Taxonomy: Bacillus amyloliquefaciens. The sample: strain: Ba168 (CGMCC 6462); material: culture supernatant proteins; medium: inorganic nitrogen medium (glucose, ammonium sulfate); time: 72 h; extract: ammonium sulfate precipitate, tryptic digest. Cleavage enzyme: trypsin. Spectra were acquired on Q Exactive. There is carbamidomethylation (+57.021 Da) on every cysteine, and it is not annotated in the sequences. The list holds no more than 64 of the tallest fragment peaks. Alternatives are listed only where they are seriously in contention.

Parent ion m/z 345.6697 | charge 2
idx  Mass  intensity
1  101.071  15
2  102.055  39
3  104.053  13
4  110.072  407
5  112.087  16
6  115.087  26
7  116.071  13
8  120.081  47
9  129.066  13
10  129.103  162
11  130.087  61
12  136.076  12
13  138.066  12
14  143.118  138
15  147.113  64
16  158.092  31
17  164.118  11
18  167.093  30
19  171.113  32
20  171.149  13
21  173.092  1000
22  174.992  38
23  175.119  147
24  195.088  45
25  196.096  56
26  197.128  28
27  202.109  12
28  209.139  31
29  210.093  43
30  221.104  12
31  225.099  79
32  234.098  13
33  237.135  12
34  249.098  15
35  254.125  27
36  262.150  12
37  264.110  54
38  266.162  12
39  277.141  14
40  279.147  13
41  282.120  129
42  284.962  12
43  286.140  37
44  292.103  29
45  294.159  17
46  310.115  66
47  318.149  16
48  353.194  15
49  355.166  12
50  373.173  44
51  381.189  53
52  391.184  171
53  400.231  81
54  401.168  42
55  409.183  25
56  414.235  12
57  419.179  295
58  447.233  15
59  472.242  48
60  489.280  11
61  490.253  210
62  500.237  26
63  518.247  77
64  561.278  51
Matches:
1. HSGHVPG - 85%
Modifications: none | Formula: C29H43N11O9 | Calculated mass: 689.3245 Da | Intensity explained: 64% | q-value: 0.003 | From protein: Large ribosomal subunit protein bL25 (rplY, A0AAP7N3V7) | Order taken from the database: P6-G7
Identified fragments: imm H at 110.072, GH-CO internal at 167.093, y2 at 173.092, GH internal at 195.088, VP internal at 197.128, HV-CO internal at 209.139, b4^2 at 210.093, b2 at 225.099, HV internal at 237.135, a3 at 254.125, b3-H2O at 264.110, y6^2 at 277.141, b3 at 282.120, SGHV internal at 381.189, a4 at 391.184, b4-H2O at 401.168, b4 at 419.179, a5 at 490.253, b5-H2O at 500.237, b5 at 518.247